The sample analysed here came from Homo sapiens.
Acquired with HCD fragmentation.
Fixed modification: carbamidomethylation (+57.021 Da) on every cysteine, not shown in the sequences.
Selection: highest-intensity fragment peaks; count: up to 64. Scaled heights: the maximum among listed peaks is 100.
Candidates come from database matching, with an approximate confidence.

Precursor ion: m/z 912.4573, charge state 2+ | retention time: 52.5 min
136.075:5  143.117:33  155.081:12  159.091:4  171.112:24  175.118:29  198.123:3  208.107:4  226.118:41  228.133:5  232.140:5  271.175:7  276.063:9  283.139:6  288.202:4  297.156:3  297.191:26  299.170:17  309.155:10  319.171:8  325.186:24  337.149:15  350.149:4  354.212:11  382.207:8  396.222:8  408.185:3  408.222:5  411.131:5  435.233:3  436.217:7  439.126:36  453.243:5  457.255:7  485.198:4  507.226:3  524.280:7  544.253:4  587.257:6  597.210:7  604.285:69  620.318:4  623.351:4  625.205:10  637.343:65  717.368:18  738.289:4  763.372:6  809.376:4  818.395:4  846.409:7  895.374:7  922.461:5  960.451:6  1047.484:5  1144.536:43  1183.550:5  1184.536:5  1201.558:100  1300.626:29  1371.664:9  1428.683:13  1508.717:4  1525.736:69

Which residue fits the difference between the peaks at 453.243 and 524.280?
The residue matching the gap of 71.037 is alanine (A), residue mass 71.037.

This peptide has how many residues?
19 amino acid residues.

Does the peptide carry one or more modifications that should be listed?
The answer is no.

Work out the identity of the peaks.
175.118 → y1 +R
232.140 → y2 +G
319.171 → y3 +S
604.285 → y6 +PGM
717.368 → y7 +L
846.409 → y8 +E
960.451 → y9 +N
1047.484 → y10 +S
1144.536 → y11 +P
1201.558 → y12 +G
1300.626 → y13 +V
1371.664 → y14 +A
1428.683 → y15 +G
1525.736 → y16 +P
763.372 → y16^2
171.112 → b2 +AV
299.170 → b3 +Q
396.222 → b4 +P
453.243 → b5 +G
524.280 → b6 +A
623.351 → b7 +V
587.257 → y6-17
1183.550 → y12-18
1184.536 → y12-17
1508.717 → y16-17
818.395 → y17-18^2
435.233 → b5-18
436.217 → b5-17
143.117 → a2
271.175 → a3
155.081 → PG internal
198.123 → QP-28 internal
226.118 → QP internal
228.133 → VQ internal
283.139 → QPG internal
325.186 → VQP internal
382.207 → VQPG internal

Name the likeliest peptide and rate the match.
AVQPGAVGPSNELPGMSGR
Assignment confidence: 0.99

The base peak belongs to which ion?
What appears at m/z 1201.558 is y12, namely the last 12 residues (GPSNELPGMSGR), charge 1+.

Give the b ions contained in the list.
b2, b3, b4, b5, b6 and b7.

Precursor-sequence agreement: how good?
Taking 912.4571 as the calculated m/z, the error equals +0.3 ppm.

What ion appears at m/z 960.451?
At m/z 960.451 the ion is y9, which denotes the last 9 residues (NELPGMSGR), charge 1+.